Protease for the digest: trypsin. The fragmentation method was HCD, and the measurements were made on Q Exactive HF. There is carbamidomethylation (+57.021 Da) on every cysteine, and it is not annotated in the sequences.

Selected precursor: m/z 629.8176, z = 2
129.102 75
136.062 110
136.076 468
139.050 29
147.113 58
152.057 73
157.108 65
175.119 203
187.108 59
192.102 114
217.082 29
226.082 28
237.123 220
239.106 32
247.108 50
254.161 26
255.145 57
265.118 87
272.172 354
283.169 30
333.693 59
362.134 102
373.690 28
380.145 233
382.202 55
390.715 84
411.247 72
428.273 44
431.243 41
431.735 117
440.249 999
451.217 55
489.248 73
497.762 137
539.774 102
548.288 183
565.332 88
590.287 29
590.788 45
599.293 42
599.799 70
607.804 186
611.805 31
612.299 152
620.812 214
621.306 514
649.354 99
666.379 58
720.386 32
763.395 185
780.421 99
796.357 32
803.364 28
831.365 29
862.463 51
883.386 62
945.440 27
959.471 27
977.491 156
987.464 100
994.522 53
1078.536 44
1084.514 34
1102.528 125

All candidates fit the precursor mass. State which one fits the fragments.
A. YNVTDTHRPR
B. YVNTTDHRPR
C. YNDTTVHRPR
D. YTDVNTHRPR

Option D. b and y ions with a match: 10 for A, 8 for B, 8 for C and 17 for D.

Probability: 0.99
Marked peaks: 136.076 -> imm Y; 157.108 -> y1-H2O; 175.119 -> y1; 217.082 -> internal TD; 237.123 -> a2; 247.108 -> b2-H2O; 254.161 -> y2-H2O; 255.145 -> y2-NH3; 265.118 -> b2; 272.172 -> y2; 333.693 -> y5(2+); 362.134 -> b3-H2O; 380.145 -> b3; 382.202 -> y6-NH3(2+); 390.715 -> y6(2+); 411.247 -> y3-NH3; 428.273 -> y3; 431.243 -> y7-H2O(2+); 431.735 -> y7-NH3(2+); 440.249 -> y7(2+); 489.248 -> y8-NH3(2+); 497.762 -> y8(2+); 539.774 -> y9-NH3(2+); 548.288 -> y9(2+); 565.332 -> y4; 620.812 -> prec-H2O(2+); 621.306 -> prec-NH3(2+); 649.354 -> y5-NH3; 666.379 -> y5; 763.395 -> y6-NH3; 780.421 -> y6; 803.364 -> a7; 831.365 -> b7; 862.463 -> y7-NH3; 959.471 -> a8; 977.491 -> y8-NH3; 987.464 -> b8; 994.522 -> y8; 1078.536 -> y9-NH3; 1084.514 -> b9